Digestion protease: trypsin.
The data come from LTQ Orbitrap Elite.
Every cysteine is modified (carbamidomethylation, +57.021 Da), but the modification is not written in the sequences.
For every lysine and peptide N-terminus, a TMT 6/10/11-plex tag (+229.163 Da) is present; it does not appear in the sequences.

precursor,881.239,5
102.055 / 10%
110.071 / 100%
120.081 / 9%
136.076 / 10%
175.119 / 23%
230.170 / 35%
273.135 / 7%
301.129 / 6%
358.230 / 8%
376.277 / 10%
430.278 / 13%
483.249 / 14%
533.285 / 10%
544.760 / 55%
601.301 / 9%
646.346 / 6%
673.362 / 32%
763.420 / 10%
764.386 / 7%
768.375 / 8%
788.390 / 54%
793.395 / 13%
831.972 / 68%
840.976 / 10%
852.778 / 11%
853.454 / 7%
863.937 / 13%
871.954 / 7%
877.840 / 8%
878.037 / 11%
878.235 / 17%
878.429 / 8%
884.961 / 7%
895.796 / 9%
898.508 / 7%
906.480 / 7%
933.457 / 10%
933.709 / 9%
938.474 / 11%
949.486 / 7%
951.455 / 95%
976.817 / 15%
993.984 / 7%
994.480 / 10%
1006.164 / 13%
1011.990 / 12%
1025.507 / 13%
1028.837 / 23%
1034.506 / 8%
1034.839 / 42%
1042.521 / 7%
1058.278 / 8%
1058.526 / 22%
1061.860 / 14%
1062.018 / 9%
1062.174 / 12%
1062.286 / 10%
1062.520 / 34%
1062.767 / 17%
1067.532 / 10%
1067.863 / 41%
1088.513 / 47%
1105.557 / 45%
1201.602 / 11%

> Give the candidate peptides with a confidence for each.
FGTEELFKDENEGENKEEDSSVIHYDNEAIAR (0.99)

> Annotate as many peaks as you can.
175.119 -> y1 | 430.278 -> y4 | 673.362 -> y6 | 788.390 -> y7 | 951.455 -> y8 | 1088.513 -> y9 | 544.760 -> y9++ | 1201.602 -> y10 | 601.301 -> y10++ | 793.395 -> b5 | 906.480 -> b6 | 763.420 -> b9++ | 884.961 -> b11++ | 949.486 -> b12++ | 1042.521 -> b14++ | 938.474 -> b18+++ | 976.817 -> b19+++ | 1034.839 -> b21+++ | 1067.863 -> b22+++ | 1105.557 -> b23+++ | 646.346 -> b4-H2O | 877.840 -> p-NH3^5 | 273.135 -> internal HY-CO | 301.129 -> internal HY | 102.055 -> immonium E | 110.071 -> immonium H | 120.081 -> immonium F | 136.076 -> immonium Y | 230.170 -> intact tag | 878.037 -> p-NH3^5 isotope | 878.235 -> p-NH3^5 2nd isotope | 878.429 -> p-NH3^5 3rd isotope

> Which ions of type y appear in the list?
y1, y4, y6, y7, y8, y9 and y10.

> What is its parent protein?
Chromodomain helicase DNA binding protein 3 (Chd3, A0A8I6GIY0), residues 1286 to 1317 (not unique: other genes encoding it, 2).